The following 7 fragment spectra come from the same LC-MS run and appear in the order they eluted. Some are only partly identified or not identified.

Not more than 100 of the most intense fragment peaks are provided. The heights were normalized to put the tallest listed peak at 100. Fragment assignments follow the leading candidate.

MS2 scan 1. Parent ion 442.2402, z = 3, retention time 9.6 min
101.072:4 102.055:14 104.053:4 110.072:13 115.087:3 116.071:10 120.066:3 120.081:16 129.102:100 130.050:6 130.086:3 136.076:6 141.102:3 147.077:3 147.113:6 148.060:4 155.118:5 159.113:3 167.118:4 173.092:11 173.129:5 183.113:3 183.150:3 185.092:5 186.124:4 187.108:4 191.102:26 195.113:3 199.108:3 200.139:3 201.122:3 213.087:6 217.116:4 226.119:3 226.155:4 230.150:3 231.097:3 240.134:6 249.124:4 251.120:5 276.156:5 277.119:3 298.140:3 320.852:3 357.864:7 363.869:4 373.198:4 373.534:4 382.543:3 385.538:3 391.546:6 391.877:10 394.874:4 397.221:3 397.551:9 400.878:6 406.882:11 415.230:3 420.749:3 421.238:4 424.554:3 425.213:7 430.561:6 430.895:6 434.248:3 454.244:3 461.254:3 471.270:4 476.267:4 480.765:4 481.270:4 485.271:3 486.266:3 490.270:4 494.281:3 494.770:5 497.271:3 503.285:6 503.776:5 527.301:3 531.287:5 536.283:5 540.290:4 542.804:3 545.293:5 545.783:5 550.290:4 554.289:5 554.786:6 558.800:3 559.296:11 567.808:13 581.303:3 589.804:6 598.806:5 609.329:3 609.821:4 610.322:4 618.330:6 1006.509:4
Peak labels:
- 191.102: y_2 +TA
- 598.806: y_10++
- 200.139: b_2 +KA
- 471.270: b_4 +DR
- 503.285: b_8++
- 567.808: b_9++ +E
- 618.330: b_10++ +T
- 173.092: y_2-H2O
- 554.289: y_9-H2O++
- 589.804: y_10-H2O++
- 183.113: b_2-NH3
- 298.140: b_3-NH3
- 454.244: b_4-NH3
- 420.749: b_7-H2O++
- 421.238: b_7-NH3++
- 494.281: b_8-H2O++
- 494.770: b_8-NH3++
- 558.800: b_9-H2O++
- 559.296: b_9-NH3++
- 609.329: b_10-H2O++
- 609.821: b_10-NH3++
- 102.055: imm. E
- 104.053: imm. M
- 120.081: imm. F
- 554.786: y_9-H2O++ M+1
- 610.322: b_10-NH3++ M+1
Proposed sequence: KADRKKMFETA 0.98
From protein: Troponin I (B9VJM2)
Measured neutral mass: 1323.699 Da
Stretches of unproven order: D3-R4, K5-F8

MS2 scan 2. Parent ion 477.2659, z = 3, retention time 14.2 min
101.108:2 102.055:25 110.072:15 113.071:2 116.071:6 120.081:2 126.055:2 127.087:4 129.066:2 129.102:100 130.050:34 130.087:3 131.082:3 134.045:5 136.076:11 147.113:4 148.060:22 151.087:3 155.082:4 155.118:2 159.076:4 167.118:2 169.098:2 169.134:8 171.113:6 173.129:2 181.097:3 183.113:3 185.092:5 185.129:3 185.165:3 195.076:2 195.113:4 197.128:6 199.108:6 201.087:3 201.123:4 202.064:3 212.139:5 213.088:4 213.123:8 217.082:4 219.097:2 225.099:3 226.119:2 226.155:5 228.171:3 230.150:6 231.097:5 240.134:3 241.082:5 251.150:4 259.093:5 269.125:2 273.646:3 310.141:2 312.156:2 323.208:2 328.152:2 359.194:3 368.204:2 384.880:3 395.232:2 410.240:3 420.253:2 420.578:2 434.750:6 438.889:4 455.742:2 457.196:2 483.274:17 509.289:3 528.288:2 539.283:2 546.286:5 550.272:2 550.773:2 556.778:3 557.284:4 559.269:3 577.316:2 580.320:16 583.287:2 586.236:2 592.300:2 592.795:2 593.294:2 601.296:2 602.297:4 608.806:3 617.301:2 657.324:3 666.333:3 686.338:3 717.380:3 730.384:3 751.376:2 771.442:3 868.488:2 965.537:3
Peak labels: none
Proposed sequence: unknown
Measured neutral mass: 1428.776 Da

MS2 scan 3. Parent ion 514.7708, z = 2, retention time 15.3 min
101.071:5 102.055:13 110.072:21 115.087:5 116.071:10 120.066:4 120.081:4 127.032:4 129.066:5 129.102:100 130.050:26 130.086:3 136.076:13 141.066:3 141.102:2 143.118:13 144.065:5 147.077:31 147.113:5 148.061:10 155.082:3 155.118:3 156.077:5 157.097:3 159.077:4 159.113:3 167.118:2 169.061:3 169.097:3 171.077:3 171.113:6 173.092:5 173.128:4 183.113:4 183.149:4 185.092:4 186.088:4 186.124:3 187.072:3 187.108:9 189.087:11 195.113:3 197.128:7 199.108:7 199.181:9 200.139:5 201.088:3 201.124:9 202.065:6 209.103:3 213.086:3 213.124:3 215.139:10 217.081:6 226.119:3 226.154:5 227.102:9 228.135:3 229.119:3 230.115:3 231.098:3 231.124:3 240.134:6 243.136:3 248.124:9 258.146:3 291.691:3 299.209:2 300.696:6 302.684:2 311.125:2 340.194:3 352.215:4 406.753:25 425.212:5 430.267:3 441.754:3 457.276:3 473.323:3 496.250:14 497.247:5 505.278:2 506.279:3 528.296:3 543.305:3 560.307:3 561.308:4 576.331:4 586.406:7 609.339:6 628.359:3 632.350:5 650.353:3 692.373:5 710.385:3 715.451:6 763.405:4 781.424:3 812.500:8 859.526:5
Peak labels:
- 147.077: y_1 +Q
- 248.124: y_2 +T
- 189.087: b_2 +ST
- 425.212: b_4 +VH
- 496.250: b_5 +A
- 609.339: b_6 +I
- 710.385: b_7 +T
- 781.424: b_8 +A
- 129.066: y_1-H2O
- 130.050: y_1-NH3
- 230.115: y_2-H2O
- 231.098: y_2-NH3
- 171.077: b_2-H2O
- 692.373: b_7-H2O
- 763.405: b_8-H2O
- 101.071: imm. Q
- 110.072: imm. H
Proposed sequence: STVHAITATQ 0.90
From protein: Glyceraldehyde-3-phosphate dehydrogenase (D7RF66)
Measured neutral mass: 1027.527 Da
Stretches of unproven order: S1-T2, V3-H4

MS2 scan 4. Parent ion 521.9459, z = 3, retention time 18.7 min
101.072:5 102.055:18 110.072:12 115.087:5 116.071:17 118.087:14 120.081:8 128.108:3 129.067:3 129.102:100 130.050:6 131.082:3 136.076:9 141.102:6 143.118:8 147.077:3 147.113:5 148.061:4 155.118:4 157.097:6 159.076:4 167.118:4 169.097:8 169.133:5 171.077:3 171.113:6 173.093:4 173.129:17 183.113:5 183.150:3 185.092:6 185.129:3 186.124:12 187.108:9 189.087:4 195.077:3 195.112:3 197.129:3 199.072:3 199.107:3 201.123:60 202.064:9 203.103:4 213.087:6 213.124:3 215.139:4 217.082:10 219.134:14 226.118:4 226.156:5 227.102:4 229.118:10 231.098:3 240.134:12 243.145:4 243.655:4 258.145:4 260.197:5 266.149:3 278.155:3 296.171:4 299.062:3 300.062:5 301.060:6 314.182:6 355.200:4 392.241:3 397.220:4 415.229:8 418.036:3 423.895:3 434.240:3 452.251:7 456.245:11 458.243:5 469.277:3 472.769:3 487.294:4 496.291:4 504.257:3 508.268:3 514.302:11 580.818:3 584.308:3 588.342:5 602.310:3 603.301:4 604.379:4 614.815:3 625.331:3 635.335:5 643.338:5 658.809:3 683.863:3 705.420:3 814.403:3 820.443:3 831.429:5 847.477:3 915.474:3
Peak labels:
- 118.087: y_1 +V
- 219.134: y_2 +T
- 705.420: y_7
- 820.443: y_8 +D
- 243.145: b_3 +GGK
- 314.182: b_4 +A
- 415.229: b_5 +T
- 514.302: b_6 +V
- 643.338: b_7 +E
- 201.123: y_2-H2O
- 452.251: y_9-H2O++
- 226.118: b_3-NH3
- 296.171: b_4-H2O
- 397.220: b_5-H2O
- 496.291: b_6-H2O
- 625.331: b_7-H2O
- 614.815: b_13-H2O++
- 102.055: imm. E
Proposed sequence: GGKATVETDTGKTVTV 0.99
Measured neutral mass: 1562.816 Da
Stretches of unproven order: G1-K3, T10-V14

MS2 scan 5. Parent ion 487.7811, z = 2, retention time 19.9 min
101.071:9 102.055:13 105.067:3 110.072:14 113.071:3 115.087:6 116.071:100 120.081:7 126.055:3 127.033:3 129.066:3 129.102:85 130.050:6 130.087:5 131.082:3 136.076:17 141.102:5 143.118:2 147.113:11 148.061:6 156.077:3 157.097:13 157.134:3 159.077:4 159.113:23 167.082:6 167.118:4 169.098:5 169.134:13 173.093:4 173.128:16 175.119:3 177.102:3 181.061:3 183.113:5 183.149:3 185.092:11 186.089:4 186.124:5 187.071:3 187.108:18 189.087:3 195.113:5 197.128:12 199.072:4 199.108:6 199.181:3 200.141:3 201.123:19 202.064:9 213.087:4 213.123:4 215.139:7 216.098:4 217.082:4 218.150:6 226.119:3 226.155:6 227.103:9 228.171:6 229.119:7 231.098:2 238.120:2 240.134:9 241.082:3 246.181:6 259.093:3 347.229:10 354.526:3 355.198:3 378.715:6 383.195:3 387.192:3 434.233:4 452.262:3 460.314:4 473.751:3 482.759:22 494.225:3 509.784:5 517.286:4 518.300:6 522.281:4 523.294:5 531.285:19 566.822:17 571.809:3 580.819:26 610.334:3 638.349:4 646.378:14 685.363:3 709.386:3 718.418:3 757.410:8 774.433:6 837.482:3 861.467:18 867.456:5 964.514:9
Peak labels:
- 147.113: y_1 +K
- 246.181: y_2 +V
- 347.229: y_3 +T
- 460.314: y_4 +I
- 646.378: y_6 +GE
- 774.433: y_7 +Q
- 861.467: y_8 +S
- 201.123: b_2 +IS
- 129.102: y_1-H2O
- 130.087: y_1-NH3
- 228.171: y_2-H2O
- 757.410: y_7-NH3
- 378.715: y_7-H2O++
- 183.113: b_2-H2O
- 173.128: a_2
- 101.071: imm. Q
- 102.055: imm. E
Proposed sequence: ISQGEITVK 0.99
Measured neutral mass: 973.548 Da
Stretches of unproven order: G4-E5

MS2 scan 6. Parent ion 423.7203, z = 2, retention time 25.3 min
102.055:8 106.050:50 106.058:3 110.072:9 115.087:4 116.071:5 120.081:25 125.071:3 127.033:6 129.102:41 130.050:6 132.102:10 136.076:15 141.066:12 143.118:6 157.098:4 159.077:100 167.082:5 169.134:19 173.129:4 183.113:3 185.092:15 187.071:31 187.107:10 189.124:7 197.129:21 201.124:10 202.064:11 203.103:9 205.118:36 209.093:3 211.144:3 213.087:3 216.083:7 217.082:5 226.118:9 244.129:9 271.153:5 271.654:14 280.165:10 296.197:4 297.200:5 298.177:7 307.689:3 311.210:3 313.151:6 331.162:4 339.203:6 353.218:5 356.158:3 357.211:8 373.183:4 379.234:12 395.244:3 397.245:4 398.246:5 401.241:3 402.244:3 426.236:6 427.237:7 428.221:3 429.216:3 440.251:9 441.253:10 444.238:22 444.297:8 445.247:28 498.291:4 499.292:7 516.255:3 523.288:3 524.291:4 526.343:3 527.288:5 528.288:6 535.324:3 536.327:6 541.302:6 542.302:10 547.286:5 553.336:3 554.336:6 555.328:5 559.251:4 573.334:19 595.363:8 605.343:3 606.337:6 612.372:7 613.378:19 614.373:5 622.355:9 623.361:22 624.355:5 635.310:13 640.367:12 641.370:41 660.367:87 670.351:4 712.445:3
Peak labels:
- 132.102: y_1 +L
- 189.124: y_2 +G
- 444.297: y_4 +RV
- 573.334: y_5 +E
- 660.367: y_6 +S
- 187.071: b_2 +DA
- 559.251: b_5 +SER
- 555.328: y_5-H2O
- 159.077: a_2
- 373.183: internal SER
- 102.055: imm. E
Proposed sequence: DASERVGL 0.90
Measured neutral mass: 845.426 Da
Stretches of unproven order: D1-A2

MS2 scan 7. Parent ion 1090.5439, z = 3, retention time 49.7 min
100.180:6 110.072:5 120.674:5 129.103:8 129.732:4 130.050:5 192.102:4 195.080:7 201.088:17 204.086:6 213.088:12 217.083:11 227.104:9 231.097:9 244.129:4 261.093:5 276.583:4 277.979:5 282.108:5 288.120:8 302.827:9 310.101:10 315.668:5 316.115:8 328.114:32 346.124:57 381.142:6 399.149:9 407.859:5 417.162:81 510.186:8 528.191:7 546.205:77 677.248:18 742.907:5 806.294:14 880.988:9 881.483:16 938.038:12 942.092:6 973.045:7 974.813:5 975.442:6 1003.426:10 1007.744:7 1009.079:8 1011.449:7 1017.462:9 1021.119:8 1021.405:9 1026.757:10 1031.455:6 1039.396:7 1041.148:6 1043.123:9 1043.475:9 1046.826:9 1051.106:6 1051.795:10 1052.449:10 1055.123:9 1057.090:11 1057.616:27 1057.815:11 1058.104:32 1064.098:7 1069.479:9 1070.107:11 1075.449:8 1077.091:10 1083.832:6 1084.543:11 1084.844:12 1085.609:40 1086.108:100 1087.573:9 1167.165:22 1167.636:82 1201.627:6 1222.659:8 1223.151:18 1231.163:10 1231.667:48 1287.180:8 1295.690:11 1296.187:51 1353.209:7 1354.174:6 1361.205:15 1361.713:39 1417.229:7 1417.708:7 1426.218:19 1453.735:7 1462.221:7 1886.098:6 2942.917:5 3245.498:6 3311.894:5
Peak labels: none
Proposed sequence: unassigned
Measured neutral mass: 3268.610 Da

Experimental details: Organism of origin: Siniperca chuatsi. The study profiles the peptidome of Chouguiyu, a traditional fermented mandarin fish, after 0, 4 and 8 days of fermentation, with three samples per time point. It aims to identify ACE inhibitory peptides, their precursor proteins, and the microbes whose proteases may form them. Enzyme field: none; sample not digested. MS/MS on Q Exactive HF, fragmentation by HCD.